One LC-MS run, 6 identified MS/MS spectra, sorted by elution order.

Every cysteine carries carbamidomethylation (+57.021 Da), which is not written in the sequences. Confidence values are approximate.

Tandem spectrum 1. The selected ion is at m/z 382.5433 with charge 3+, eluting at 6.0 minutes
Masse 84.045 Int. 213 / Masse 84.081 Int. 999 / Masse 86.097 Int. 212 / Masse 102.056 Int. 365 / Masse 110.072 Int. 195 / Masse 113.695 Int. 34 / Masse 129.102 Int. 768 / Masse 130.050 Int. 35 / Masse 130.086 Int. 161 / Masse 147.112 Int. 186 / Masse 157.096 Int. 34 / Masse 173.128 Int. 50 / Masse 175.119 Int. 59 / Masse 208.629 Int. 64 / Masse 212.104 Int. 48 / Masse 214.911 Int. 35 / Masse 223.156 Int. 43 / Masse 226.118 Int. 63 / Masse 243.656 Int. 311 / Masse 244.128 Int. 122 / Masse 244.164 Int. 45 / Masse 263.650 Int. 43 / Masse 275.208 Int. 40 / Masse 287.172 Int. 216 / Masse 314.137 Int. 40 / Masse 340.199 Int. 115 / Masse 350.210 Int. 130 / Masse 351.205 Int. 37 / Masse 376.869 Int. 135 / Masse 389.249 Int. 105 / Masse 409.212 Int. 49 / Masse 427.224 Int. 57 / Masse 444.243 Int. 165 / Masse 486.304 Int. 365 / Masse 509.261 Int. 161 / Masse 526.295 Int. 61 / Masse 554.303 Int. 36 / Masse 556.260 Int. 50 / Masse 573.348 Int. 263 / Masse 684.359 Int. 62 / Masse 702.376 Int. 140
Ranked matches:
  KDSIESPNKK: 99%
Theoretical neutral mass: 1144.6088 Da | Error: -0.6 ppm | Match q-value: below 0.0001 | From protein: Uncharacterized protein (A0A7M7LJU2) | Observed mass: 1144.608 Da | Order taken from the database: S3-I4
Labelled peaks: y1 = 147.112; y2 = 275.208; y3 = 389.249; y4 = 486.304; y4++ = 243.656; y5++ = 287.172; y6 = 702.376; y9++ = 509.261; b2 = 244.128; b4 = 444.243; y1-H2O = 129.102; y1-NH3 = 130.086; y6-H2O = 684.359; b2-H2O = 226.118; b3-NH3 = 314.137; b4-NH3 = 427.224; b5-NH3 = 556.260; precursor-NH3+++ = 376.869; int. PN = 212.104; int. PNK = 340.199; imm(E-H2O) = 84.045; imm(K-NH3) = 84.081; imm(L/I) = 86.097; imm(E) = 102.056

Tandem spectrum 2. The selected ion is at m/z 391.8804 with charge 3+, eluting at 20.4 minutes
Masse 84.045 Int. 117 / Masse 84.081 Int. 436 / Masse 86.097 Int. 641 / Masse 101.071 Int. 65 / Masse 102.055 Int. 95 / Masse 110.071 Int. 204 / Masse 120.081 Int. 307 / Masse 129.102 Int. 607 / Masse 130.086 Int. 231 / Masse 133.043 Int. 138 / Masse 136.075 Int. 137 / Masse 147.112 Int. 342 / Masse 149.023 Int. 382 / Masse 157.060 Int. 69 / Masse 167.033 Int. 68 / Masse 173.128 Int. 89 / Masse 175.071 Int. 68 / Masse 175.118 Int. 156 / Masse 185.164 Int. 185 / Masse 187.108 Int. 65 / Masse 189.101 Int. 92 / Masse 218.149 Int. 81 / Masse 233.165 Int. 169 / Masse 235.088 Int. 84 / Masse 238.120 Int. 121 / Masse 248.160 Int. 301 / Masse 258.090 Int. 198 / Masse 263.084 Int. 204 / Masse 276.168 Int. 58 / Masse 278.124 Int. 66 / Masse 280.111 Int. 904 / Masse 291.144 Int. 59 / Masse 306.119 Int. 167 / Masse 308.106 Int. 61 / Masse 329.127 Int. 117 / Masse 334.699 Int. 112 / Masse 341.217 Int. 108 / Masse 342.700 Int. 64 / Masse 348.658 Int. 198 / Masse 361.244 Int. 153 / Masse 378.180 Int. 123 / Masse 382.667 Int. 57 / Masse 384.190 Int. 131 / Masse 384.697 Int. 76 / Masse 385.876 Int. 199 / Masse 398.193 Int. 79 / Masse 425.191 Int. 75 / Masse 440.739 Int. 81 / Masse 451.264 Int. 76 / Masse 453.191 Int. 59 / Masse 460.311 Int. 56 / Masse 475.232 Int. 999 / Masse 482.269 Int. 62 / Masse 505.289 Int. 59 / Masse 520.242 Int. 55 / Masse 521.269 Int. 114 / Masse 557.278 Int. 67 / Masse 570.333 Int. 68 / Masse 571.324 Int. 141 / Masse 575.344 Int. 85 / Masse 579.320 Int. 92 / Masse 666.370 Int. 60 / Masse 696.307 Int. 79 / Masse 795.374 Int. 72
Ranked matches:
  EGHFKDVITK: 99%
Theoretical neutral mass: 1172.6190 Da | Error: +0.3 ppm | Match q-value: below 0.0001 | From protein: Clathrin heavy chain (100114717, A0A7M7LK07) | Observed mass: 1172.619 Da | Order taken from the database: E1-K5
Labelled peaks: y1 = 147.112; y2 = 248.160; y3 = 361.244; y4 = 460.311; y5 = 575.344; y1-H2O = 129.102; y1-NH3 = 130.086; b3-H2O = 306.119; b4-H2O = 453.191; b5-H2O++ = 291.144; b6-H2O = 696.307; b6-H2O++ = 348.658; b7-H2O = 795.374; b7-H2O++ = 398.193; a1 = 102.055; precursor-H2O+++ = 385.876; imm(E-H2O) = 84.045; imm(K-NH3) = 84.081; imm(L/I) = 86.097; imm(H) = 110.071; imm(F) = 120.081

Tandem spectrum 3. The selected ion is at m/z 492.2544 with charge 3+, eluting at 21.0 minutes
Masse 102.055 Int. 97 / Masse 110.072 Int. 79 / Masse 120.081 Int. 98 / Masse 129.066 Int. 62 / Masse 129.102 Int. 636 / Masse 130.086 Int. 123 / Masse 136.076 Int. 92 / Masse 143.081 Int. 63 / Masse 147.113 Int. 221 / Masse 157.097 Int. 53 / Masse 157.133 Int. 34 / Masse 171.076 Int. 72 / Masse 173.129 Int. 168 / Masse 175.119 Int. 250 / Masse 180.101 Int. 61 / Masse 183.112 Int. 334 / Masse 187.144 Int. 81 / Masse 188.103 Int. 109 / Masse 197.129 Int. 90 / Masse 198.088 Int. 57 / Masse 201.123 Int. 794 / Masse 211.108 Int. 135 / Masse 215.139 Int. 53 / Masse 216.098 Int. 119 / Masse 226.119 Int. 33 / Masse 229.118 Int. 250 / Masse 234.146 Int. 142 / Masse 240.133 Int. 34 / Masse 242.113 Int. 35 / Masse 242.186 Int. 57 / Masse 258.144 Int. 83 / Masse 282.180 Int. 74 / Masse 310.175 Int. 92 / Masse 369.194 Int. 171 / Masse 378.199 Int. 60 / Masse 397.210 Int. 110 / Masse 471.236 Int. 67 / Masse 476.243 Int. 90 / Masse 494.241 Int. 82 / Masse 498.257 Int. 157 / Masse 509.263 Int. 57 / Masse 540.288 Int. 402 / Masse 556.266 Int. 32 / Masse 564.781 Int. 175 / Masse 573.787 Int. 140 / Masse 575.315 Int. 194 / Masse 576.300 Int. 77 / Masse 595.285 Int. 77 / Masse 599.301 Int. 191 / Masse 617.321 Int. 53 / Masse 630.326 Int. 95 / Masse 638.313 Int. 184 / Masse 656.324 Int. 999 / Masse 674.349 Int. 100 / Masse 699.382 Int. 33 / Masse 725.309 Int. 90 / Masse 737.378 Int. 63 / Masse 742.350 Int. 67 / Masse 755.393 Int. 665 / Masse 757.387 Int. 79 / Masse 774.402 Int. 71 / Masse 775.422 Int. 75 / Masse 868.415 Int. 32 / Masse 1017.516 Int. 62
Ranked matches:
  NTIEDKQEQLEK: 90%
Theoretical neutral mass: 1473.7311 Da | Error: +7.0 ppm | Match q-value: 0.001 | Observed mass: 1473.741 Da | Order taken from the database: N1-T2, D5-K6, Q7-E11
Labelled peaks: y1 = 147.113; y6 = 774.402; y8 = 1017.516; y8++ = 509.263; y9++ = 573.787; y10++ = 630.326; b2 = 216.098; y1-H2O = 129.102; y1-NH3 = 130.086; y2-H2O = 258.144; y9-H2O++ = 564.781; b2-H2O = 198.088; a2 = 188.103; imm(E) = 102.055

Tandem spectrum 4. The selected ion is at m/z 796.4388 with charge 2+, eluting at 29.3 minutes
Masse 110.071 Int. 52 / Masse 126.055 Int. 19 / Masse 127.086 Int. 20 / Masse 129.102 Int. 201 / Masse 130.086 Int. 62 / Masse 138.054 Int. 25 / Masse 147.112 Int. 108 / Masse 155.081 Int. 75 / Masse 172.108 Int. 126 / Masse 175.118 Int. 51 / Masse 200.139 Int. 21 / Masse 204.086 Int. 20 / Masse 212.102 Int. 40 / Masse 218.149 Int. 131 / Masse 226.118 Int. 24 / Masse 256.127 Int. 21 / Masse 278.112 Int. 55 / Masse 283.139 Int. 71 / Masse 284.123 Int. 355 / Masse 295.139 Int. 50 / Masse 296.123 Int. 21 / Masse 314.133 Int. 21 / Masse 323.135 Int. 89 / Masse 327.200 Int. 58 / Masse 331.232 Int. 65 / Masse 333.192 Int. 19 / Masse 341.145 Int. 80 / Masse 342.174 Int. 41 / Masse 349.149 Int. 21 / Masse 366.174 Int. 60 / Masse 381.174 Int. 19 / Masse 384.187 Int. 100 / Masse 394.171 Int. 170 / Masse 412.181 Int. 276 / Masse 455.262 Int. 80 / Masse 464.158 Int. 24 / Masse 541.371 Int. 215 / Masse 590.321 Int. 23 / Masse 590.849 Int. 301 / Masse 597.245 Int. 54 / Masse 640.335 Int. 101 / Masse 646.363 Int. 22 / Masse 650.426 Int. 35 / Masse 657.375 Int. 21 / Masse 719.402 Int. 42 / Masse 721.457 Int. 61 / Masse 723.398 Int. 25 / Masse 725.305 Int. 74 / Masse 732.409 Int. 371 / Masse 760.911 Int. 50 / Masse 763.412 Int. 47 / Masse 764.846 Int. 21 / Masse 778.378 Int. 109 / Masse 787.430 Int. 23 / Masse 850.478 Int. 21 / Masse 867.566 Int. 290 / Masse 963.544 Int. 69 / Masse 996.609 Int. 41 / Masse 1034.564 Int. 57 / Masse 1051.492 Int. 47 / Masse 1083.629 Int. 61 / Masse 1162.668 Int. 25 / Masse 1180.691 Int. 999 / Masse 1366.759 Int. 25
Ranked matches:
  AGPGEPSEPTKPIIAK: 99%
Theoretical neutral mass: 1590.8617 Da | Error: +0.8 ppm | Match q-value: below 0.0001 | Observed mass: 1590.863 Da | Order taken from the database: P9-K11, P12-I13
Labelled peaks: y1 = 147.112; y2 = 218.149; y3 = 331.232; y5 = 541.371; y8 = 867.566; y9 = 996.609; y10 = 1083.629; y11 = 1180.691; y11++ = 590.849; y13 = 1366.759; y14++ = 732.409; y15++ = 760.911; b3 = 226.118; b4 = 283.139; b5 = 412.181; b8 = 725.305; b11 = 1051.492; y1-H2O = 129.102; y1-NH3 = 130.086; y2-H2O = 200.139; y11-H2O = 1162.668; y12-H2O++ = 646.363; b5-H2O = 394.171; a5 = 384.187; precursor-H2O++ = 787.430; int. GP-CO = 127.086; int. GP = 155.081; int. GPG = 212.102; int. PGE = 284.123; int. EPS-H2O = 296.123; int. EPS = 314.133; int. PTK = 327.200; int. GPGE = 341.145; int. PGEP = 381.174; int. PTKPII = 650.426

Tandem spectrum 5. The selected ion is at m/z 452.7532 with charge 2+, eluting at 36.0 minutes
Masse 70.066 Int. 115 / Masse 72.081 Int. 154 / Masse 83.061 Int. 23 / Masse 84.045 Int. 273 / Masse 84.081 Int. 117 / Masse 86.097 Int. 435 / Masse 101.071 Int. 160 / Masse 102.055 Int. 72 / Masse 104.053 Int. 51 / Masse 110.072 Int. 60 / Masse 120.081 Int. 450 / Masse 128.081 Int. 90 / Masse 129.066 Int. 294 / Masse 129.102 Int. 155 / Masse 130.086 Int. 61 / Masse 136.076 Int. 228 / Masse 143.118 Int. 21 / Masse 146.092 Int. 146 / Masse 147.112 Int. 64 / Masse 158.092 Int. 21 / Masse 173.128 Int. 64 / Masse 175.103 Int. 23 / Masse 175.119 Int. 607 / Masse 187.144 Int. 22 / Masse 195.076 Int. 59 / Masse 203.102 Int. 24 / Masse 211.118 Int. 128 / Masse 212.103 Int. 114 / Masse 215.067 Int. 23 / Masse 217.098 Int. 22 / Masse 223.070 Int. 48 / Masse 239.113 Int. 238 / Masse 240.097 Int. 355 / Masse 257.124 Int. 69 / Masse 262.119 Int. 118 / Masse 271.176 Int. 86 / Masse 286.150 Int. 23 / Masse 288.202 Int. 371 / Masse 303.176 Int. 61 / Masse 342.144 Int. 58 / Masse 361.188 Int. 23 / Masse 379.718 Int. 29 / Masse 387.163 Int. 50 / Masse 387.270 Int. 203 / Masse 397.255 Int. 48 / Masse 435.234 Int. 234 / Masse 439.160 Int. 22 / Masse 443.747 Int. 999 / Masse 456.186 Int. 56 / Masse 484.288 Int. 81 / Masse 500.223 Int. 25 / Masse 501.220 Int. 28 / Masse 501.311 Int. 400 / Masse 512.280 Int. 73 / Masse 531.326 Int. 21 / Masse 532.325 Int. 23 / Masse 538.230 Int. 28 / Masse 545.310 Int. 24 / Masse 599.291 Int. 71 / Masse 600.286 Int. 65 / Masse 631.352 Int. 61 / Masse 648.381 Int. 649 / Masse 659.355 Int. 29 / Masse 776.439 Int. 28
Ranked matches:
  QQFNVIR: 99%
Theoretical neutral mass: 903.4926 Da | Error: -0.9 ppm | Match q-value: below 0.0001 | Observed mass: 903.492 Da | Order taken from the database: none
Labelled peaks: y1 = 175.119; y2 = 288.202; y3 = 387.270; y4 = 501.311; y5 = 648.381; y6 = 776.439; b2 = 257.124; y1-NH3 = 158.092; y2-NH3 = 271.176; y4-NH3 = 484.288; y5-NH3 = 631.352; b2-H2O = 239.113; b2-NH3 = 240.097; b3-NH3 = 387.163; b4-H2O = 500.223; b5-H2O = 599.291; a1 = 101.071; precursor-H2O++ = 443.747; int. FN = 262.119; int. FNV = 361.188; imm(V) = 72.081; imm(Q-NH3) = 84.045; imm(L/I) = 86.097; imm(F) = 120.081

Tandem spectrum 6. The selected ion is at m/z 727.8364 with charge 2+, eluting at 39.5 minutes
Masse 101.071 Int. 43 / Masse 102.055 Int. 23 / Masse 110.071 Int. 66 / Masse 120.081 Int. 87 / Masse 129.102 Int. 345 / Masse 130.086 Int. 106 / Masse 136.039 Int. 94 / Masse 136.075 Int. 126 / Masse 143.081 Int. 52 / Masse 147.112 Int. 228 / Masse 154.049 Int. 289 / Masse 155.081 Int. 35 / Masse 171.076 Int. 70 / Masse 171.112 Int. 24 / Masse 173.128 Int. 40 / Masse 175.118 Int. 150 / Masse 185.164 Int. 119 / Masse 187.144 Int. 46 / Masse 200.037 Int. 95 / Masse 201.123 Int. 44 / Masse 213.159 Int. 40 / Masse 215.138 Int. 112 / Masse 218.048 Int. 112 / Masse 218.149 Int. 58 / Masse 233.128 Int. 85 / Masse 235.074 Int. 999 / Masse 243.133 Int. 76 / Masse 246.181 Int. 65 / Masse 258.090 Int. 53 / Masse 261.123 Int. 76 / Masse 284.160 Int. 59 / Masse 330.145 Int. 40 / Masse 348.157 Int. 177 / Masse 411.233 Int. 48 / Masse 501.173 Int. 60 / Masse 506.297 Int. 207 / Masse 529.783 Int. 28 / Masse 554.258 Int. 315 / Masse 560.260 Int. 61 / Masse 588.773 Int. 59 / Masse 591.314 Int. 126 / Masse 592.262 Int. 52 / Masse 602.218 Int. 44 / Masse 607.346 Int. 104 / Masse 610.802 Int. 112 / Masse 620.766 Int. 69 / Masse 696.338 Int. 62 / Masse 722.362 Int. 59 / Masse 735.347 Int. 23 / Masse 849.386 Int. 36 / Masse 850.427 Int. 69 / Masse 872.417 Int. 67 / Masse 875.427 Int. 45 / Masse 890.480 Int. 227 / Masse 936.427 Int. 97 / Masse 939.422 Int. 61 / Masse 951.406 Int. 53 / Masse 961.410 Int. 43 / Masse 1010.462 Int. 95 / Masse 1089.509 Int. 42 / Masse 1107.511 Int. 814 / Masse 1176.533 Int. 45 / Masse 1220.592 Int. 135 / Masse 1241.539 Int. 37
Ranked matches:
  SM[Oxidation]LPCQDTPYVK: 99%
Theoretical neutral mass: 1453.6581 Da | Error: +0.1 ppm | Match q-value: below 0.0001 | From protein: Leukotriene A(4) hydrolase (A0A7M7G9D0) | Observed mass: 1453.658 Da | Order taken from the database: S1-M2, P9-Y10
Labelled peaks: y1 = 147.112; y2 = 246.181; y4 = 506.297; y5 = 607.346; y6 = 722.362; y7 = 850.427; y8 = 1010.462; y9 = 1107.511; y9++ = 554.258; y10 = 1220.592; y10++ = 610.802; b2 = 235.074; b3 = 348.157; y1-H2O = 129.102; y1-NH3 = 130.086; y9-H2O = 1089.509; b2-CH4SO = 171.076; b3-CH4SO = 284.160; b3-H2O = 330.145; int. PY-CO = 233.128; int. PC = 258.090; int. PY = 261.123; int. PCQD = 501.173; int. PCQDT = 602.218; imm(Q) = 101.071; imm(Y) = 136.075

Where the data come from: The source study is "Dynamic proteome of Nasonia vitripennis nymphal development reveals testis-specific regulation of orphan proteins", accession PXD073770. The sample derives from Nasonia vitripennis. The proteins underwent trypsin digestion. The instrument used was Q Exactive HF.